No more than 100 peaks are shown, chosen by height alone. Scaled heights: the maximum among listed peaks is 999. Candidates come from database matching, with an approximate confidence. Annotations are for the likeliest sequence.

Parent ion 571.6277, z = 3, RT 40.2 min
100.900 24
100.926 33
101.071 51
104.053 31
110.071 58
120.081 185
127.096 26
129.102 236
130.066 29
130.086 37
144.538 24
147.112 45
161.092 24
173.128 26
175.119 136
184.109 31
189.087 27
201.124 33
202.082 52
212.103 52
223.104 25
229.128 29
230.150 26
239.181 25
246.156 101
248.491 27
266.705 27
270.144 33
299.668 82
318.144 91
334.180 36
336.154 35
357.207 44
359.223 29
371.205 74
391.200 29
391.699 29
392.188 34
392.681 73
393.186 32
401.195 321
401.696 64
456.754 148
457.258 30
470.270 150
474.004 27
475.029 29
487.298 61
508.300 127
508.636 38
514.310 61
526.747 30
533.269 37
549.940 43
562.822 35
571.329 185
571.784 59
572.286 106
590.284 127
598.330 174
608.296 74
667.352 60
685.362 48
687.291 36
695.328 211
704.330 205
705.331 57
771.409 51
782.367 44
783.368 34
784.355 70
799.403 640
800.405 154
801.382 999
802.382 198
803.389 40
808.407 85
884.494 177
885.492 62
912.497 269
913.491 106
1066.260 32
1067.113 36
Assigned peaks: 101.07 [Imm-Q], 120.08 [b2-NH3++], 175.12 [y1], 184.11 [int(PN-CO)], 202.08 [int(SN)], 212.10 [int(PN)], 229.13 [y2-NH3], 246.16 [y2], 299.67 [b5++], 334.18 [b6-H2O++], 371.21 [b3], 391.20 [b7-H2O++], 391.70 [b7-H2O++ 13C], 392.19 [y8-H2O++], 392.68 [y8-NH3++], 393.19 [y8-NH3++ 13C], 401.20 [y8++], 401.70 [y8++ 13C], 456.75 [b8++], 457.26 [b8++ 13C], 470.27 [b4], 533.27 [y5], 590.28 [y6], 598.33 [b5], 667.35 [b6-H2O], 685.36 [b6], 704.33 [y7], 705.33 [y7 13C], 771.41 [a7], 782.37 [b7-NH3], 783.37 [b7-NH3 13C], 784.36 [y8-NH3], 799.40 [b7], 800.41 [b7 13C], 801.38 [y8], 802.38 [y8 13C], 803.39 [y8 13C2], 884.49 [a8], 885.49 [a8 13C], 912.50 [b8]
Best hit: RVDVQSNIPNGSAEAR
Assignment confidence: 99%
Mods: none | Molecular formula: C69H117N25O26 | Calculated mass: 1711.8602 Da | Mass error: +0.6 ppm | Share of listed intensity explained: 68% | Bonds covered: 11 of 15 | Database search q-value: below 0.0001 | Precursor neutral mass: 1711.861 Da

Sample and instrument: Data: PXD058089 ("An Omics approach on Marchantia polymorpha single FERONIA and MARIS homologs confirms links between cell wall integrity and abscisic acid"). The specimen is from Marchantia polymorpha. The sample: run type: fraction series; material: thallus with rhizoids; pooled conditions: Tak-1, Tak-2, Mpfer-1, Mpmri-1; extract: strong cation exchange fractionation; fraction: SCX fraction 8. For digestion, trypsin was used. MS instrument: Q Exactive Plus | fragmentation: HCD.